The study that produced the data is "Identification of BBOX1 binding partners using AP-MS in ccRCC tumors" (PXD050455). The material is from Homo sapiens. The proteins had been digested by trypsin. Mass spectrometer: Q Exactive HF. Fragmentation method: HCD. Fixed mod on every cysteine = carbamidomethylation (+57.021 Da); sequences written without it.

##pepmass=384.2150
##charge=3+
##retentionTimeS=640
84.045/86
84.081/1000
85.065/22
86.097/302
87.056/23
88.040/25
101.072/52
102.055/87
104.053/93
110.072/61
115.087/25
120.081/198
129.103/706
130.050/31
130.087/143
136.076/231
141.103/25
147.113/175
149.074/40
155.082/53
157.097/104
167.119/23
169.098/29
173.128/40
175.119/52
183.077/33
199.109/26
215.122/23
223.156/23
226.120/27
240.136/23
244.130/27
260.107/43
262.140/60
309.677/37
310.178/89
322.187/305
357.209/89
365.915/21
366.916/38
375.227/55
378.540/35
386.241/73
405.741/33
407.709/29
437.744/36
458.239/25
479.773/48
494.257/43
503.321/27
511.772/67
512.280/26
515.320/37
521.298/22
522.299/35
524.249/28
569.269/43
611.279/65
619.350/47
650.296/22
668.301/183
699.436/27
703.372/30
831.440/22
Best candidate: KMQM[Oxidation]LKLDK 80%; or KM[Oxidation]QMLKLDK 20%
Too few site-determining ions to place the modification firmly.
Precursor neutral mass: 1149.623 Da
Identified fragments (best match):
  147.113 y1 +K
  262.140 y2 +D
  375.227 y3 +L
  503.321 y4 +K
  511.772 y8(2+)
  129.103 y1-H2O
  130.087 y1-NH3
  244.130 y2-H2O
  357.209 y3-H2O
  437.744 y7-NH3(2+)
  479.773 y8-CH4SO(2+)
  494.257 b8-NH3(2+)
  378.540 precursor-NH3(3+)
  84.045 immonium Q-NH3
  84.081 immonium K-NH3
  86.097 immonium L/I
  88.040 immonium D
  101.072 immonium Q
  104.053 immonium M